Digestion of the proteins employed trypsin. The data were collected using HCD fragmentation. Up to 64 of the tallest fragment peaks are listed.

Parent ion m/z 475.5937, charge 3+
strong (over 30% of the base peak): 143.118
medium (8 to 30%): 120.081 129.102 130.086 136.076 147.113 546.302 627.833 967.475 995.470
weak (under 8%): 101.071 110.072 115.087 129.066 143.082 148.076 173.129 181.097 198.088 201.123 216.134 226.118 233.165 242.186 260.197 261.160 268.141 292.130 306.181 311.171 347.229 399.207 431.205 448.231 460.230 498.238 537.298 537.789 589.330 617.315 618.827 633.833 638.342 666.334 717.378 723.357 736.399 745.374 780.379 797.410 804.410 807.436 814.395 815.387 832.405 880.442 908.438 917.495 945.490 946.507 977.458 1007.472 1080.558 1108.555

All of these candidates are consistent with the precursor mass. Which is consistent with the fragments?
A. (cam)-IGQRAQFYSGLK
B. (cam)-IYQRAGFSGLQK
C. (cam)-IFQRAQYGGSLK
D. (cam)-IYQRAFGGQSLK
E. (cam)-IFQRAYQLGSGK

Final answer: D, (cam)-IYQRAFGGQSLK. Count the b and y ions that match: 4 for A, 5 for B, 4 for C, 8 for D and 3 for E.

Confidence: 90%
Fragment assignments: imm. Q 101.071; imm. F 120.081; y1-H2O 129.102; y1-NH3 130.086; imm. Y 136.076; a1 143.118; y1 147.113; SL-CO internal 173.129; SL internal 201.123; y2-H2O 242.186; y2 260.197; YQ internal 292.130; a2 306.181; y3 347.229; YQR internal 448.231; y10-H2O²⁺ 537.298; y10-NH3²⁺ 537.789; y10²⁺ 546.302; y6 589.330; y11-H2O²⁺ 618.827; y11²⁺ 627.833; y7 736.399; y8 807.436; y9-NH3 946.507